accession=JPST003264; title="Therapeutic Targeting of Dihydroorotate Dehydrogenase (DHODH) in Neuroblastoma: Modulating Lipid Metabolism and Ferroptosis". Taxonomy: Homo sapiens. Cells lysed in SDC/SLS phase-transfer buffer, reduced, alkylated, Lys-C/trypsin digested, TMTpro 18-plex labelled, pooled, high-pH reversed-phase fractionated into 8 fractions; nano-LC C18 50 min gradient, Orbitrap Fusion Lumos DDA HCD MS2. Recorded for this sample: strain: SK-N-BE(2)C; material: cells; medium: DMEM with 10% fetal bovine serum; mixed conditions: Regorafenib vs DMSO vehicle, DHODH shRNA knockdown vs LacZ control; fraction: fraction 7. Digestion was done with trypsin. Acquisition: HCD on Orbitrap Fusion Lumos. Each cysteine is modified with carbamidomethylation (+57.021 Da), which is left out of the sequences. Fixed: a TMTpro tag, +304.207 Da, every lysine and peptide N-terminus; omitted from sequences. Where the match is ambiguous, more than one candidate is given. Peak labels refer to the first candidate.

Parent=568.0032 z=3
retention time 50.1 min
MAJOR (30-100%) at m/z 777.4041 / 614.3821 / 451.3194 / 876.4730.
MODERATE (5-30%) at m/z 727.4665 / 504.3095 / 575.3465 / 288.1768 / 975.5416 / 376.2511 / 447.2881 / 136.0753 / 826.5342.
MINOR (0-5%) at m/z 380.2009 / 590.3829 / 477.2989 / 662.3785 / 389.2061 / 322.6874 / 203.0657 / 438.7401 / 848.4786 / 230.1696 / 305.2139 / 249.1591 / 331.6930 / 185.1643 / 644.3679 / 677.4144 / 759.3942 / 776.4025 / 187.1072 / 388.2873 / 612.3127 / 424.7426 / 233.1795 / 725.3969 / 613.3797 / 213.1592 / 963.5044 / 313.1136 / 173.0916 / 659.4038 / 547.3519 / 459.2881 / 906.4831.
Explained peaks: 451.3194 (y1); 614.3821 (y2); 727.4665 (y3); 826.5342 (y4); 376.2511 (b1); 447.2881 (b2); 504.3095 (b3); 575.3465 (b4); 662.3785 (b5); 777.4041 (b6); 876.4730 (b7); 975.5416 (b8); 644.3679 (b5-18); 759.3942 (b6-18); 547.3519 (a4); 848.4786 (a7); 185.1643 (int. VL-28); 203.0657 (int. SD); 213.1592 (int. VL); 136.0753 (Imm-Y); 305.2139 (cleaved tag)
Best hit: AAGASDVVLYK
Match confidence: firm, 99%
Explained intensity: 83%
Backbone bonds with an ion: 10 of 10
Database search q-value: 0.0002
Protein match: Phenylalanine--tRNA ligase beta subunit (FARSB, Q9NSD9)
Location: 54-64
Organism: Homo sapiens